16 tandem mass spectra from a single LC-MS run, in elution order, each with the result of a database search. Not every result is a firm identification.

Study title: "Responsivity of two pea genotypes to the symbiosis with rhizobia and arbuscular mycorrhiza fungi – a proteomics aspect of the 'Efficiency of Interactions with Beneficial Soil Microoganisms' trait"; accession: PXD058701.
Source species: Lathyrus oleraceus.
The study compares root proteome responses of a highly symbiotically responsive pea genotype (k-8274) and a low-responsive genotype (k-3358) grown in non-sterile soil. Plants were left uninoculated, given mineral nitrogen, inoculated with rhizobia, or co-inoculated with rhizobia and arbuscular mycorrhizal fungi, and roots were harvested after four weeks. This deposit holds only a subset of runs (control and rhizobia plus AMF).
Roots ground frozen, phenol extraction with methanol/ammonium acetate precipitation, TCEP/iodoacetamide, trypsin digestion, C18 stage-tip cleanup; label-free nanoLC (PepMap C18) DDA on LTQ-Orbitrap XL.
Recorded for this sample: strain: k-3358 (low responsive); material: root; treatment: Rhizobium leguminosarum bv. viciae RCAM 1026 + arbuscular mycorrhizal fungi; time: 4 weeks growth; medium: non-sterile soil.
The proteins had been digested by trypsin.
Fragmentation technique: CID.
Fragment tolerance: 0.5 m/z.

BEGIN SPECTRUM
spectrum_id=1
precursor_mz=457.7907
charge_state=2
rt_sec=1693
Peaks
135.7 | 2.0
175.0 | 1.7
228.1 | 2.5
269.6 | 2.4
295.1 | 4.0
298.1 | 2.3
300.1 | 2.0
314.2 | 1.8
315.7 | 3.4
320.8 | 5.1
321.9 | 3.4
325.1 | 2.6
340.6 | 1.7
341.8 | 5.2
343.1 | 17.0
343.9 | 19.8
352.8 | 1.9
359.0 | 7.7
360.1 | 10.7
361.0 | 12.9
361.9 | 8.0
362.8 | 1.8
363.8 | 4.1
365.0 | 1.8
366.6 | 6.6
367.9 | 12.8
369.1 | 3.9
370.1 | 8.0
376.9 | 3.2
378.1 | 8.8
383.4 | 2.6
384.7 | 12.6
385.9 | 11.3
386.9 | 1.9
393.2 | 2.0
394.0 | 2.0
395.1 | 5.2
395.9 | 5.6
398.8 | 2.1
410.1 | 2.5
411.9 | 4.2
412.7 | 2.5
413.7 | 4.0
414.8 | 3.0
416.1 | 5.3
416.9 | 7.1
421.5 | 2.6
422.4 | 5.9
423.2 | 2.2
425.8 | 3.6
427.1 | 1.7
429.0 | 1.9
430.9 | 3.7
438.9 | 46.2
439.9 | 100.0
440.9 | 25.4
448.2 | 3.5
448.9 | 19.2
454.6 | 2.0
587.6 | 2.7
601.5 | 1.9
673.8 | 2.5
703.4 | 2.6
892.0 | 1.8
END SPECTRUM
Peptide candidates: not identified

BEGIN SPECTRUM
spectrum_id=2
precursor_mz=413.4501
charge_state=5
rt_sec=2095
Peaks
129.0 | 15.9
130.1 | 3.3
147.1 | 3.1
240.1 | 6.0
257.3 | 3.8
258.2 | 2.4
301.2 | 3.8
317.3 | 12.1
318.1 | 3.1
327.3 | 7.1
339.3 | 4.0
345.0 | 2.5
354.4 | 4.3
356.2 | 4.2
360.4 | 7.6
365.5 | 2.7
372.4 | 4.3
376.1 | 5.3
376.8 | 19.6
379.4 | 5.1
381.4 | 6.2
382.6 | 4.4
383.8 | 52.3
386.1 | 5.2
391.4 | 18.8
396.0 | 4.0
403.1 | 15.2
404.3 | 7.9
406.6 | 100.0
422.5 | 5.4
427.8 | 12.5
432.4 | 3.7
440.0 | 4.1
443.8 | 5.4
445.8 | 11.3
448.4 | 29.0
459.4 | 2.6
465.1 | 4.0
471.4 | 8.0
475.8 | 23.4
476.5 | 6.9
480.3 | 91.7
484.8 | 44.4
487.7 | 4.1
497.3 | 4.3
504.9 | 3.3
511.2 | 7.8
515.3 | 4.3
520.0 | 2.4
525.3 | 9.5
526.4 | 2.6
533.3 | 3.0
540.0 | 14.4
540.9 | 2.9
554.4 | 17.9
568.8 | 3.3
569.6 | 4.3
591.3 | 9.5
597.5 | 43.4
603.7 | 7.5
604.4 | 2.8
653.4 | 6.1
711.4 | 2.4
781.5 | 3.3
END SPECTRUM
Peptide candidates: not identified

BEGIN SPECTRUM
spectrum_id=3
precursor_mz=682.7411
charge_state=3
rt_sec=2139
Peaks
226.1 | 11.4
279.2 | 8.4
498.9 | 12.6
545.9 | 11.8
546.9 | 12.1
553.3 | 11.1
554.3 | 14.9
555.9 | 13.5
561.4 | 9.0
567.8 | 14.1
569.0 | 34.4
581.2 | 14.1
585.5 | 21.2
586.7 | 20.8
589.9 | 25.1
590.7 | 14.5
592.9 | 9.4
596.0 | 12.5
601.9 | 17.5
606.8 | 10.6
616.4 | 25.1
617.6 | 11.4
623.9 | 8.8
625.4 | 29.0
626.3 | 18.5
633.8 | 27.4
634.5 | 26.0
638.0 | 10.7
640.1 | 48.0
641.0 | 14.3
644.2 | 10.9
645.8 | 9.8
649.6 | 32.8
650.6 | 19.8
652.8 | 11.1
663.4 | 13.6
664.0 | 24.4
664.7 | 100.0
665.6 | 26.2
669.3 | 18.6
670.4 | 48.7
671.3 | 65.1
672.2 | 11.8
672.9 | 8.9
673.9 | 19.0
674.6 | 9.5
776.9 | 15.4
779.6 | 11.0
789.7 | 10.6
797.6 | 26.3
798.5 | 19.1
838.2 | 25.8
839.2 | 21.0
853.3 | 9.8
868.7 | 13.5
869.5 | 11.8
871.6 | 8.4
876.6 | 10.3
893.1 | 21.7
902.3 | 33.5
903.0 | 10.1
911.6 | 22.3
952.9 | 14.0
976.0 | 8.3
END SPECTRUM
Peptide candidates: none found

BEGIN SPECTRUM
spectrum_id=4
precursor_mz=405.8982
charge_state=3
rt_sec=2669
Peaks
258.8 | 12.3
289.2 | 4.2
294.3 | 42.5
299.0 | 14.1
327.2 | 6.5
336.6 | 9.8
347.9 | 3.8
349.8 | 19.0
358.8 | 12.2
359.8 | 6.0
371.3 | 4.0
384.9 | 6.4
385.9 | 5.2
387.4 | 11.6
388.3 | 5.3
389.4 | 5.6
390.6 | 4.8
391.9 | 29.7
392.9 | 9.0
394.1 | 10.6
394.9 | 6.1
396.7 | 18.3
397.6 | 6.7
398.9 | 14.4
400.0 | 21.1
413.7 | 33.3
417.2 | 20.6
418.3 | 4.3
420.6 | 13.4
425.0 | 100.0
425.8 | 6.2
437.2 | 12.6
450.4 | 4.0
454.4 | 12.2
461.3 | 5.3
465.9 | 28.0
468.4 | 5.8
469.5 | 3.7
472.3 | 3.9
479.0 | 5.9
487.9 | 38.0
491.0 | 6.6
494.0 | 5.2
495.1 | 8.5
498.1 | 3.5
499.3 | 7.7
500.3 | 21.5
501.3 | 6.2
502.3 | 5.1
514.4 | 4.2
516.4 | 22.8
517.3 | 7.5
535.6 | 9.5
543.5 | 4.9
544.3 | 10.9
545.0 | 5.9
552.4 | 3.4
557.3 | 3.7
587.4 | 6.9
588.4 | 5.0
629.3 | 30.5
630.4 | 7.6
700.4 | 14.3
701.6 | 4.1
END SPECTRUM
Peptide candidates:
  RLTEEAVNRK, 85%
Modified residues: none | Precursor mass error: -0.3 ppm | Share of listed intensity explained: 28% | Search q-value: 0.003 | Order not fixed by the main ion series: R1-E4, N8-R9
Assigned peaks: 417.2: y(3), 516.4: y(4), 258.8: y(4)++, 587.4: y(5), 294.3: y(5)++, 358.8: y(6)++, 500.3: b(4), 629.3: b(5), 700.4: b(6), 535.6: b(9)++, 418.3: y(3) iso1, 501.3: b(4) iso1, 517.3: y(4) iso1, 630.4: b(5) iso1

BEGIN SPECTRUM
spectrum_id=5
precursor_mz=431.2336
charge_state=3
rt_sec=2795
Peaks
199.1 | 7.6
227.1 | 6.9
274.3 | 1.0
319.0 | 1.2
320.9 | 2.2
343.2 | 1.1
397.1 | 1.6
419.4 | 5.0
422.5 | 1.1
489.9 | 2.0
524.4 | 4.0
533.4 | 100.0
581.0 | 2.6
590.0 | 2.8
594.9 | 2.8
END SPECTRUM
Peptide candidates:
  LISGTSADASGKGK, 90%
Modified residues: none | Precursor mass error: +0.8 ppm | Share of listed intensity explained: 89% | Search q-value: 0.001 | Order not fixed by the main ion series: G4-K14
Assigned peaks: 489.9: y(11)++, 533.4: y(12)++, 590.0: y(13)++, 227.1: b(2), 524.4: y(12)-H2O++, 581.0: y(13)-H2O++, 199.1: a(2)

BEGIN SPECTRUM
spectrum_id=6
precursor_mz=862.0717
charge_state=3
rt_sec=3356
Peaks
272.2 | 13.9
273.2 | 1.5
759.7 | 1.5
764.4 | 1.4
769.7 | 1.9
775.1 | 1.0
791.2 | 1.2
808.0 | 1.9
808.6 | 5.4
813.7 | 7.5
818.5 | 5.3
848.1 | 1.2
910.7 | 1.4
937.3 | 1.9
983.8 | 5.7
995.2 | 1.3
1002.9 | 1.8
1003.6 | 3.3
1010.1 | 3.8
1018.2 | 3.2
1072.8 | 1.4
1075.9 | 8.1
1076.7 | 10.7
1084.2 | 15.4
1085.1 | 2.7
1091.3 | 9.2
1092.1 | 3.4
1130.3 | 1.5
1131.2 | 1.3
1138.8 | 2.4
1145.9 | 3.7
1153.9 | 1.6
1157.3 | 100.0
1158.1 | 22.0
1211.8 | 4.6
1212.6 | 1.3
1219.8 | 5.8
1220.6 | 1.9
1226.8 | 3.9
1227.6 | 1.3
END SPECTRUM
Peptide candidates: not identified

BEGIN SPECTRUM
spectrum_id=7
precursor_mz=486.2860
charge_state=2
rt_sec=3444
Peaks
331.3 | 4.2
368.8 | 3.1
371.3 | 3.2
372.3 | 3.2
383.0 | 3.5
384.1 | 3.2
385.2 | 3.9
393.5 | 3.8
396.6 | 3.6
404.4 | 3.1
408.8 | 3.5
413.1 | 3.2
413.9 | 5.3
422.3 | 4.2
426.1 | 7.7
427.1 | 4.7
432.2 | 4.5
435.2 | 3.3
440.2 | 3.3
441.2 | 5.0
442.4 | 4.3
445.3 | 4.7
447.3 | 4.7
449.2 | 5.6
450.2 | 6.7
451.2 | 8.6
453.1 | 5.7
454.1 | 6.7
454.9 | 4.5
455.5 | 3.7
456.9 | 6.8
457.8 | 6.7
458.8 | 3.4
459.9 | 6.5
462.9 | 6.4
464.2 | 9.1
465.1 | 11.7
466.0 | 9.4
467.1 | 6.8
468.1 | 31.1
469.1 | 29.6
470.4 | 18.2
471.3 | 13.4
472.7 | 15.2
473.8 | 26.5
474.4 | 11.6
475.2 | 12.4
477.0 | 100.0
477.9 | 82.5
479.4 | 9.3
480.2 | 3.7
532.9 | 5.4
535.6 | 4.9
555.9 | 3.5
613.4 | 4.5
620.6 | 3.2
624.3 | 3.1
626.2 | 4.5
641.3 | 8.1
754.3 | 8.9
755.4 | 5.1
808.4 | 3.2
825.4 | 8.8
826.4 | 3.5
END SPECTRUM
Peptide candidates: no reliable match

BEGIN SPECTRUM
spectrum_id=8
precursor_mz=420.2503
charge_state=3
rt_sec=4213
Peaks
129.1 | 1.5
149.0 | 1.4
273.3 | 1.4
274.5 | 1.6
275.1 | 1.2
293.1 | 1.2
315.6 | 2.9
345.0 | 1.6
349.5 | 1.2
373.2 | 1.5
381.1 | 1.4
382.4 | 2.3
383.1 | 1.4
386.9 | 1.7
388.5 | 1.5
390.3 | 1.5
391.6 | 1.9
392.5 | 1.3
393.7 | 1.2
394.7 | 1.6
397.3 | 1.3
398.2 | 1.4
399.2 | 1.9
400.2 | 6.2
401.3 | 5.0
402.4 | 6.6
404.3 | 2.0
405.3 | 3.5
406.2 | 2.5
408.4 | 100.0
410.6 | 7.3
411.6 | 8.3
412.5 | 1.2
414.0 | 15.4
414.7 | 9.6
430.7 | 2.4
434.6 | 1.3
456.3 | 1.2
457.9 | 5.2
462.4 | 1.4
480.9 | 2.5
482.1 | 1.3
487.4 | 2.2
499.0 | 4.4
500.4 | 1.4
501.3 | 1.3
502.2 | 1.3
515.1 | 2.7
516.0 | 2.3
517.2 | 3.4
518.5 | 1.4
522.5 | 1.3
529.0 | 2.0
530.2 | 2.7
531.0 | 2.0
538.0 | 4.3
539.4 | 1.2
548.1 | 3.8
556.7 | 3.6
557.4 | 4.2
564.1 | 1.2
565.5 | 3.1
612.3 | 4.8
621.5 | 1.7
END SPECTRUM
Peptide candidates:
  QAAKTEIEKLK, 80%
Assigned peaks: 430.7: y(7)++, 414.7: p-H2O+++

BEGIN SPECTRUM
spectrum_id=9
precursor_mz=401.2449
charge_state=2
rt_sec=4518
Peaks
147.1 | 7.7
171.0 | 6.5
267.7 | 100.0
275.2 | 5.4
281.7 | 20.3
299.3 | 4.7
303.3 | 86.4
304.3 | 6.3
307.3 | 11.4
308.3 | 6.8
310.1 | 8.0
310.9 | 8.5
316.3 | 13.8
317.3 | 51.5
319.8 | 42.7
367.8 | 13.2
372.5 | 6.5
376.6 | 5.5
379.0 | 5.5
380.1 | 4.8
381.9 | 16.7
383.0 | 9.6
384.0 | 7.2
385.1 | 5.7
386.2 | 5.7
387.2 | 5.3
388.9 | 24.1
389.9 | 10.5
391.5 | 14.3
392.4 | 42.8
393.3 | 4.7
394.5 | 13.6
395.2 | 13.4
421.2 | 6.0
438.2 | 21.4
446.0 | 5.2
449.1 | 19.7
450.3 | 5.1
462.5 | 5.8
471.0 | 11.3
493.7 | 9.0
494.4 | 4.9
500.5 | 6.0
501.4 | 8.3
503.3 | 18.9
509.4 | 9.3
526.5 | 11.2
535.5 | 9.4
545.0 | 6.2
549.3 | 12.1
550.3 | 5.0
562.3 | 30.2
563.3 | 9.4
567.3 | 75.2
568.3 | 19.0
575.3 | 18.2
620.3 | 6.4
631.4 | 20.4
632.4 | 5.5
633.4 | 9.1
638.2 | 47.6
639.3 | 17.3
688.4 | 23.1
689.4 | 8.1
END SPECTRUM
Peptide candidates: no reliable match

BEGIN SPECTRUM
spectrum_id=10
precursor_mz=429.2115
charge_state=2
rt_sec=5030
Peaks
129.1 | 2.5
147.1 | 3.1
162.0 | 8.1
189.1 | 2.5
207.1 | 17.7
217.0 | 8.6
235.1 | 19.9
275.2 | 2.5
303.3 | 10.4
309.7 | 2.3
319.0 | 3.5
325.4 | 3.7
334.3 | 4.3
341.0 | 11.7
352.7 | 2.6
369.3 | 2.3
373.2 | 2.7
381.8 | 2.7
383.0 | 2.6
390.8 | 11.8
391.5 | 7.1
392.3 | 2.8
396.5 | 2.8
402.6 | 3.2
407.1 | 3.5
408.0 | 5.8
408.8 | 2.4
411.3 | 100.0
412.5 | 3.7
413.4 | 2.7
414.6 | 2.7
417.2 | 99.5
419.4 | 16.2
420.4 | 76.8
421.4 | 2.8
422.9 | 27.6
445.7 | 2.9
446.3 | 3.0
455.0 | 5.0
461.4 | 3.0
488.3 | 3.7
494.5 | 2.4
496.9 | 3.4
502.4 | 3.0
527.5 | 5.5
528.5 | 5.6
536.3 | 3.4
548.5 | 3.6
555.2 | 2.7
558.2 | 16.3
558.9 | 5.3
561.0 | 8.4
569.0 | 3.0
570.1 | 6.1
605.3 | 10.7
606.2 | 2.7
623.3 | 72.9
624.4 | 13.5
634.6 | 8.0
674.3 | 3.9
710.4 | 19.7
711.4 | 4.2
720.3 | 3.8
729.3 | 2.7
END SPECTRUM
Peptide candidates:
  FSSNFGAK, 75%
Assigned peaks: 147.1: y(1), 275.2: y(3), 536.3: y(5), 623.3: y(6), 710.4: y(7), 235.1: b(2), 605.3: y(6)-H2O, 303.3: y(6)-H2O++, 217.0: b(2)-H2O, 207.1: a(2), 420.4: p-H2O++, 624.4: y(6) iso1

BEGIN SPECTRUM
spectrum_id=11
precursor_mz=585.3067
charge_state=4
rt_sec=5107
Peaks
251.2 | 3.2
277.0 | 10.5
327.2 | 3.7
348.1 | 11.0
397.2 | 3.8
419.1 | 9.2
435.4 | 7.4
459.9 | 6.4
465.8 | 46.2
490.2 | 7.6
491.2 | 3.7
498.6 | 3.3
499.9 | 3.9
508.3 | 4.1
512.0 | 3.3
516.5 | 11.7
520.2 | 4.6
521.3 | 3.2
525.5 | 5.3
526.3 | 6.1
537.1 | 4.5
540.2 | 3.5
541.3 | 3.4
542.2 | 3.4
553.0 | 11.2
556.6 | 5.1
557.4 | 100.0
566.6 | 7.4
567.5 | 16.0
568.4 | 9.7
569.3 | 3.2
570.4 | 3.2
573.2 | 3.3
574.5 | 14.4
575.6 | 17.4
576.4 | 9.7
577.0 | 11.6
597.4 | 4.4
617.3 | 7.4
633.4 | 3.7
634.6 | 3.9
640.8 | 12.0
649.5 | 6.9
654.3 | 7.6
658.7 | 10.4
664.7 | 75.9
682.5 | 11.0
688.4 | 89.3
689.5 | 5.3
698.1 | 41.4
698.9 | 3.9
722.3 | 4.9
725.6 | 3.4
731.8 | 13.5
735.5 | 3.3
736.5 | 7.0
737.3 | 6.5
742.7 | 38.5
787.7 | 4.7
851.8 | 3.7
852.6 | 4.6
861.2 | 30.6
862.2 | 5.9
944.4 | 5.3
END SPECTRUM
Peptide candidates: none found

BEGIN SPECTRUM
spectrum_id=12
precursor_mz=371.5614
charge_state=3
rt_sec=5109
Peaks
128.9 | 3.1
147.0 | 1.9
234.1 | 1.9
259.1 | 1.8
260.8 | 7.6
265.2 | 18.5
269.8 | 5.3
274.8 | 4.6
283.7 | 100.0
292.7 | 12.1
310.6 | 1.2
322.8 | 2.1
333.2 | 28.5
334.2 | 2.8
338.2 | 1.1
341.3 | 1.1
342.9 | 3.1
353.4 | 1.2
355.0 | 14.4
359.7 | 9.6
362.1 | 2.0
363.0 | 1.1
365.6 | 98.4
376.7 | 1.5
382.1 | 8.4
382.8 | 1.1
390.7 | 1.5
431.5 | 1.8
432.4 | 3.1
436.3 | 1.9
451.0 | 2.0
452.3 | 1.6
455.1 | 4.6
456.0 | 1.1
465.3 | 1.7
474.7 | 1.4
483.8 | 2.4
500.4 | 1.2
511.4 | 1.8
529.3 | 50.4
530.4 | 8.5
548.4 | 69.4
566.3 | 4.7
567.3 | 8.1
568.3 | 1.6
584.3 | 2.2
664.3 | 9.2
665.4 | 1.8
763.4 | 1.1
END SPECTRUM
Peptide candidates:
  QLKVDPVVSK, 99%
Modified residues: none | Precursor mass error: +2.0 ppm | Share of listed intensity explained: 70% | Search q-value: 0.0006 | Order not fixed by the main ion series: Q1-V4, V8-K10
Assigned peaks: 333.2: y(3), 432.4: y(4), 529.3: y(5), 265.2: y(5)++, 322.8: y(6)++, 584.3: b(5), 292.7: b(5)++, 128.9: y(1)-H2O, 566.3: b(5)-H2O, 567.3: b(5)-NH3, 283.7: b(5)-H2O++, 664.3: b(6)-NH3, 382.1: b(7)-H2O++ or b(7)-NH3++, 365.6: p-H2O+++, 530.4: y(5) iso1, 568.3: b(5)-NH3 iso1, 665.4: b(6)-NH3 iso1

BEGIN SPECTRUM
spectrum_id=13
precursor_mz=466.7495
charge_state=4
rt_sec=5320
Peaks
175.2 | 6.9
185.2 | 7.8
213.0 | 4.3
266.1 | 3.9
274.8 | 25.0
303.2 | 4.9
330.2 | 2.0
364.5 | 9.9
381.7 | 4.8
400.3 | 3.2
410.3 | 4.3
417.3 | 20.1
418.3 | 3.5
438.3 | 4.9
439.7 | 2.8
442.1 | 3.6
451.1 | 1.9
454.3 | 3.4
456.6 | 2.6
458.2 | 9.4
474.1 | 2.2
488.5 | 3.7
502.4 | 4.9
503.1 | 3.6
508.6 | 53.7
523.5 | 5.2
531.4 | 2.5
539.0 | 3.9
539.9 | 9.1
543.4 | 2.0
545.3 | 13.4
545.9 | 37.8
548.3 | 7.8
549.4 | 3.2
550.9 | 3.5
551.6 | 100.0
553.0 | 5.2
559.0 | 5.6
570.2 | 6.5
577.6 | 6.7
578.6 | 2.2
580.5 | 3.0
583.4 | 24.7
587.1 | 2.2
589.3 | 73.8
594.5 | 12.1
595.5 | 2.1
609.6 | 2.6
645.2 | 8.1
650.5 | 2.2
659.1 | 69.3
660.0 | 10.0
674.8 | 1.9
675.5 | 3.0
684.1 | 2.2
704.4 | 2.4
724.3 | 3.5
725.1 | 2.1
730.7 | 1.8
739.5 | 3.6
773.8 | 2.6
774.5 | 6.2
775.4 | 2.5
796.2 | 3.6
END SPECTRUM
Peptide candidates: no reliable match

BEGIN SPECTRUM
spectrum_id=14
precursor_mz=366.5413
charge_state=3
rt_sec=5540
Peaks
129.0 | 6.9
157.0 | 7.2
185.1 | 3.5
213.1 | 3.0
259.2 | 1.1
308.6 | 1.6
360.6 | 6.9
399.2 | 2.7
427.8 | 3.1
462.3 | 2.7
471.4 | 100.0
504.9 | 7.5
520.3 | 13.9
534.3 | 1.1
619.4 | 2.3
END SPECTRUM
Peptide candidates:
  GVSGPHFAVVK, 90%
Modified residues: none | Precursor mass error: -0.8 ppm | Share of listed intensity explained: 73% | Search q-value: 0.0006 | Order not fixed by the main ion series: G1-V2, G4-K11
Assigned peaks: 427.8: y(8)++, 471.4: y(9)++, 157.0: b(2), 462.3: y(9)-H2O++, 360.6: p-H2O+++

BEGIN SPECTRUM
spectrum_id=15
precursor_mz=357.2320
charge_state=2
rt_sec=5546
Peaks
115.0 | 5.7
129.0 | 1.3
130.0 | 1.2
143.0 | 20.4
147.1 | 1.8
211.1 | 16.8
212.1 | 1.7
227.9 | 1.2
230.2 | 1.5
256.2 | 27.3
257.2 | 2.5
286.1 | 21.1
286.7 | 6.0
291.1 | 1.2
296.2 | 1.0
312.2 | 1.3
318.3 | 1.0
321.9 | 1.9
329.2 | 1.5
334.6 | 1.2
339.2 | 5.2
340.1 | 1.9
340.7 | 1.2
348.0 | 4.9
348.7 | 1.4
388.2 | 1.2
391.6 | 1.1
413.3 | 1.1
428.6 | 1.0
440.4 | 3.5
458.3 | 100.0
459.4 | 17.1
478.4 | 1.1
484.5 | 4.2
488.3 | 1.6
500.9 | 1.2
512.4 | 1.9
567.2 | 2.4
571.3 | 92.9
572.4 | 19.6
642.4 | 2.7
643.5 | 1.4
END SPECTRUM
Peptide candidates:
  AAIPTIK, 70%
Assigned peaks: 458.3: y(4), 571.3: y(5), 286.1: y(5)++, 642.4: y(6), 143.0: b(2), 256.2: b(3), 567.2: b(6), 440.4: y(4)-H2O, 115.0: a(2), 459.4: y(4) iso1, 572.4: y(5) iso1, 643.5: y(6) iso1

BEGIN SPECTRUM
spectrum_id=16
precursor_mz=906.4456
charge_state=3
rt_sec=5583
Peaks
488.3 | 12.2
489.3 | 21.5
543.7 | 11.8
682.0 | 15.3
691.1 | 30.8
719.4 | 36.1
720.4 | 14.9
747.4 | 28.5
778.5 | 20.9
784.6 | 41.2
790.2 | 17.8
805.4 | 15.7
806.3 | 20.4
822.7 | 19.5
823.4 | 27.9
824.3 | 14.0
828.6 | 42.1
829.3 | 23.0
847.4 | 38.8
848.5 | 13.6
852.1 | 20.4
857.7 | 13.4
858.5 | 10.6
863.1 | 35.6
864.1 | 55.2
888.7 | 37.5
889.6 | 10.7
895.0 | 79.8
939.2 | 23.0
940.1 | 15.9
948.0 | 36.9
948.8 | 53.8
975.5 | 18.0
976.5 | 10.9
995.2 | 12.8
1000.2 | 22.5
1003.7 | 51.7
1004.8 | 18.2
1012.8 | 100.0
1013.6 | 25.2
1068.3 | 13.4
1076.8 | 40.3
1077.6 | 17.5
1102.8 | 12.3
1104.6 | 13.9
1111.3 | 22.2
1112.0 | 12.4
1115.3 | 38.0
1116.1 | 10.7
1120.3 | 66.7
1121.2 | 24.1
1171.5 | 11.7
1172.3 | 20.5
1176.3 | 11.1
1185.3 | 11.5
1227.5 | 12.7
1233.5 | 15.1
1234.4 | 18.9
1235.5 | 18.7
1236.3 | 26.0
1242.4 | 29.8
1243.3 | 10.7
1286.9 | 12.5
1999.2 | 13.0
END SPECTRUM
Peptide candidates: none found